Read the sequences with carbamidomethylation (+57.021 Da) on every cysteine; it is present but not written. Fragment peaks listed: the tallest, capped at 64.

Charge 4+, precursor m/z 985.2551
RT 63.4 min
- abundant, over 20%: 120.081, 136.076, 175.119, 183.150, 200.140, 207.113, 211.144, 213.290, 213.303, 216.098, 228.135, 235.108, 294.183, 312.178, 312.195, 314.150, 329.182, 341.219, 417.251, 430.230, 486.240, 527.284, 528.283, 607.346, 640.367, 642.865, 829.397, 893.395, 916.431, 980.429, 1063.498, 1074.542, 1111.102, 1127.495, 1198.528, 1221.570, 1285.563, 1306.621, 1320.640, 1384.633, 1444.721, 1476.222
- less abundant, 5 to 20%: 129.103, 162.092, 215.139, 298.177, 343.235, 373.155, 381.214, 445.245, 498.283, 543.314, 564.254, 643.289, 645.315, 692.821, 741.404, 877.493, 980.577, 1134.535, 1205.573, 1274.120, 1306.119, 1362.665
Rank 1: FSPLTTNLINLLAENGRLSNTQGVVSAFSTM[Oxidation]M[Oxidation]SVHR, highly likely
PTMs: oxidation on M31 and oxidation on M32
Calculated monoisotopic mass: 3936.9826 Da
Precursor error: +2.2 ppm
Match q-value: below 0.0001
Protein match: ATP synthase peripheral stalk subunit OSCP, mitochondrial (ATP5PO, P48047)
Taxon: Homo sapiens
Order taken from the database: F1-S2, P3-L4, T5-I9, N10-L11, A13-V24, T30-M31, S33-V34
Ions assigned: y1 175.12, y2 312.18, y4 498.28, y5 645.32, y7 893.40, y8 980.43, y9 1127.50, y9++ 564.25, y10 1198.53, y11 1285.56, y11++ 643.29, y12 1384.63, y12++ 692.82, y24++ 1306.12, y25++ 1362.67, y27++ 1476.22, b2 235.11, b4 445.25, y7-CH4SO 829.40, y8-CH4SO 916.43, y9-CH4SO 1063.50, y10-CH4SO 1134.54, y11-CH4SO 1221.57, y12-CH4SO 1320.64, y24-CH4SO++ 1274.12, b3-H2O 314.15, b5-H2O 528.28, a2 207.11, a4 417.25, internal SPL 298.18, internal TNL 329.18, internal NLI 341.22, internal LTTN 430.23, internal PLTTN 527.28, internal PLTTNL 640.37, imm(F) 120.08, y24++ 13C 1306.62

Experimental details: The sample: material: SDS-PAGE gel band of immunoprecipitate; treatment: immunoprecipitation with monoclonal antibody; extract: antibody pull-down, in-gel digest. enzyme=trypsin. Fragmentation was done with HCD.